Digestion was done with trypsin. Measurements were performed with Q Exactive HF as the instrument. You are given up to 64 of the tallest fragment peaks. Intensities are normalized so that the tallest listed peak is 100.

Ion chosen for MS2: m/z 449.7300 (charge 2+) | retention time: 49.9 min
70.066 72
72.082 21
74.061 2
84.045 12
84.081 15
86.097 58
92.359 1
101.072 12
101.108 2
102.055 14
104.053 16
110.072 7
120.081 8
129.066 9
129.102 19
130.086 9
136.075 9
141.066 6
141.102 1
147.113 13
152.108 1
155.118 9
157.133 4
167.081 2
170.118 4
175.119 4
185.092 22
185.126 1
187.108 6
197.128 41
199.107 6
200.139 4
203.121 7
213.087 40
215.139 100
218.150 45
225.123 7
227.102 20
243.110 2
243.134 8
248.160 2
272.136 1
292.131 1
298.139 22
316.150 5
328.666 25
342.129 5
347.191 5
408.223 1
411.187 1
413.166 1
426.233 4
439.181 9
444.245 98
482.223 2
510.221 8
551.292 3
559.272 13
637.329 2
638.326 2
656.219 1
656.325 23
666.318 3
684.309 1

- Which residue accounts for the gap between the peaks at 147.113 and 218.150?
  A difference of 71.037 is observed; it matches alanine (A), residue mass 71.037.

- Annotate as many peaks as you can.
  147.113 = y1 +K | 218.150 = y2 +A | 347.191 = y3 +E | 444.245 = y4 +P | 559.272 = y5 +D | 656.325 = y6 +P | 328.666 = y6 2+ | 243.134 = b2 +EL | 129.102 = y1-H2O | 130.086 = y1-NH3 | 200.139 = y2-H2O | 426.233 = y4-H2O | 225.123 = b2-H2O | 102.055 = a1 | 215.139 = a2 | 185.092 = internal PD-CO | 199.107 = internal PE-CO | 213.087 = internal PD | 227.102 = internal PE | 298.139 = internal PEA | 342.129 = internal DPE | 413.166 = internal DPEA | 439.181 = internal PDPE | 510.221 = internal PDPEA | 70.066 = imm(P) | 84.045 = imm(E-H2O) | 84.081 = imm(K-NH3) | 86.097 = imm(L/I) | 101.108 = imm(K)

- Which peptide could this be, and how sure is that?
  {"ELPDPEAK": "99%"}

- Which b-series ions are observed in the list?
  b2.